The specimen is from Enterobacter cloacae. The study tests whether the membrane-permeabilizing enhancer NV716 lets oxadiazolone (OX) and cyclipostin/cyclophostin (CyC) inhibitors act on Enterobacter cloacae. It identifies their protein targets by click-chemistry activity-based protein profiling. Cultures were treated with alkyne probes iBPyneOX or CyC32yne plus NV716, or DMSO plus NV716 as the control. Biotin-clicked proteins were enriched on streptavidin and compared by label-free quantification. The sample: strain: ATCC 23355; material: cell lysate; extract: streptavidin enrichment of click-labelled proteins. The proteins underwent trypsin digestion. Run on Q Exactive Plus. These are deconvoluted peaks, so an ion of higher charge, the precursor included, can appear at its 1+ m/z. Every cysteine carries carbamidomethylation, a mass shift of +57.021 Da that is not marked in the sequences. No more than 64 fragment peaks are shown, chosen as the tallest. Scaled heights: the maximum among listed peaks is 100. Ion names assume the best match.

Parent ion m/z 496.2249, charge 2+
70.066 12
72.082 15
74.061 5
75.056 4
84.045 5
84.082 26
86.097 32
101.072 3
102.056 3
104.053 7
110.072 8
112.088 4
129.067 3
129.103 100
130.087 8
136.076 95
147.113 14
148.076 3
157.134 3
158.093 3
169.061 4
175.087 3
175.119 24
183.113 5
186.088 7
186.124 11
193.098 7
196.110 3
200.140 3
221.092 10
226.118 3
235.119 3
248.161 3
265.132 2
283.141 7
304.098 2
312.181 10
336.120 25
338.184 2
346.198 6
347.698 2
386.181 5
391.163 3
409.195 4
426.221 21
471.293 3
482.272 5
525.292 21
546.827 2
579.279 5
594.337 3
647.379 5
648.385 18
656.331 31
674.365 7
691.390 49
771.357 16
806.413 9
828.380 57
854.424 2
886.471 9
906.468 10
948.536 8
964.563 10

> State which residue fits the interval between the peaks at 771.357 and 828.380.
Observed difference: 57.023. Matching residue: glycine (G). Residue mass: 57.021.

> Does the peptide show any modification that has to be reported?
Negative.

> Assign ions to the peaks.
175.119 -> y1 +R, 312.181 -> y2 +H, 426.221 -> y3 +N, 525.292 -> y4 +V, 656.331 -> y5 +M, 771.357 -> y6 +D, 386.181 -> y6 2+, 828.380 -> y7 +G, 221.092 -> b2 +YG, 336.120 -> b3 +D, 158.093 -> y1-NH3, 409.195 -> y3-NH3, 193.098 -> a2, 304.098 -> int GDM, 72.082 -> V immonium, 104.053 -> M immonium, 110.072 -> H immonium, 112.088 -> R-NH3 immonium, 136.076 -> Y immonium

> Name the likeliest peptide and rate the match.
  YGDMVNHR - secure, 99%

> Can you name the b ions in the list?
b2 and b3.